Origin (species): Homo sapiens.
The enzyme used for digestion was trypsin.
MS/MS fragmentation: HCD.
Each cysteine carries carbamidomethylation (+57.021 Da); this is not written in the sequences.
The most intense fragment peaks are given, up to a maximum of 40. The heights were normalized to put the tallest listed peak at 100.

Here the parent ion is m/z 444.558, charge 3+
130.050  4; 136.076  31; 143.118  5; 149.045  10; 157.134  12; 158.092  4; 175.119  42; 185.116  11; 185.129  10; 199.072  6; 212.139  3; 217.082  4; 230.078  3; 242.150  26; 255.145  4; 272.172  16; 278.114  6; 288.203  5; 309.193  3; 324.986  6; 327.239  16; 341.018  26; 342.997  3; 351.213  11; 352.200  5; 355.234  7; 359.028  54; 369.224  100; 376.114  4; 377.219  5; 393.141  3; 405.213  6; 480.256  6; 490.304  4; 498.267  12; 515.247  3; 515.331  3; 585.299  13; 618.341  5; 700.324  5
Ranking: {"IAGLYNDSEPPR": "very strong, 99%"}
Elemental formula: C58H90N16O20 | Share of listed intensity explained: 72% | Protein: SAGA-associated factor 29 (SGF29, Q96ES7) | Residues: 100-111 | Residues the ladder does not order: I1-A2, Y5-N6
Peak labels: {"imm. Y": 136.076, "a2": 157.134, "y1-NH3": 158.092, "y1": 175.119, "y3(2+)": 185.116, "b2": 185.129, "SE-H2O internal": 199.072, "SE internal": 217.082, "ND internal": 230.078, "b3": 242.150, "y2-NH3": 255.145, "y2": 272.172, "YN internal": 278.114, "a4": 327.239, "y3-H2O": 351.213, "y3-NH3": 352.200, "b4": 355.234, "y3": 369.224, "YND internal": 393.141, "AGLY internal": 405.213, "y4-H2O": 480.256, "y4": 498.267, "y5": 585.299, "y6": 700.324}